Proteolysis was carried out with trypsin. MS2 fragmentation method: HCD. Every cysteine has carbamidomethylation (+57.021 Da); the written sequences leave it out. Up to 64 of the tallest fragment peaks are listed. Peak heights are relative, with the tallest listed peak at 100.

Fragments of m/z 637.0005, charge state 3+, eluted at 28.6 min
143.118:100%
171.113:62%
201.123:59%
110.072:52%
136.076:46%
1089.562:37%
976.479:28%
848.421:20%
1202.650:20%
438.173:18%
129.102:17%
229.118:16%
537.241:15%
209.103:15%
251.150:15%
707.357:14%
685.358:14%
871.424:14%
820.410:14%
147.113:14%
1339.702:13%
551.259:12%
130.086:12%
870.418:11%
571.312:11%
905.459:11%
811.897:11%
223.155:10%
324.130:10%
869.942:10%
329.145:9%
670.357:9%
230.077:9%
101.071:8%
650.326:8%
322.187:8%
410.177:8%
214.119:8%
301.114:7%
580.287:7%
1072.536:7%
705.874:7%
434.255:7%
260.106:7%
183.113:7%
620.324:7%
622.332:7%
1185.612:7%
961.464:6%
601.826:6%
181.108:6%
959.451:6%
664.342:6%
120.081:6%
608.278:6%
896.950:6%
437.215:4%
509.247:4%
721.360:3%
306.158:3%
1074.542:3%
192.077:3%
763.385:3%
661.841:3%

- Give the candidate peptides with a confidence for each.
  VAVNDAHLLQYNHRMK
Confidence: confident, 99%
Alternatives: none in contention

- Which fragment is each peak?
  y1 = 147.113, y3 = 434.255, y4 = 571.312, y5 = 685.358, y6 = 848.421, y7 = 976.479, y8 = 1089.562, y9 = 1202.650, y9++ = 601.826, y10 = 1339.702, y10++ = 670.357, y11++ = 705.874, y12++ = 763.385, y13++ = 820.410, y14++ = 869.942, y15++ = 905.459, b2 = 171.113, y1-H2O = 129.102, y1-NH3 = 130.086, y7-NH3 = 959.451, y8-NH3 = 1072.536, y9-NH3 = 1185.612, y10-NH3++ = 661.841, y13-NH3++ = 811.897, y15-NH3++ = 896.950, a2 = 143.118, int. AH-CO = 181.108, int. AH = 209.103, int. VN = 214.119, int. HL-CO = 223.155, int. ND = 230.077, int. HL = 251.150, int. NDA = 301.114, int. AHL = 322.187, int. DAH = 324.130, int. VND = 329.145, int. DAHL = 437.215, int. NDAH = 438.173, imm Q = 101.071, imm H = 110.072, imm Y = 136.076

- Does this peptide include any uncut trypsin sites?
  Count: 1. Location: after R14.

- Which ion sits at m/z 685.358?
  The peak at m/z 685.358 belongs to y5, i.e. the last 5 residues (NHRMK), charge 1+.

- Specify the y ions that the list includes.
  y1, y3, y4, y5, y6, y7, y8, y9, y10, y11, y12, y13, y14 and y15.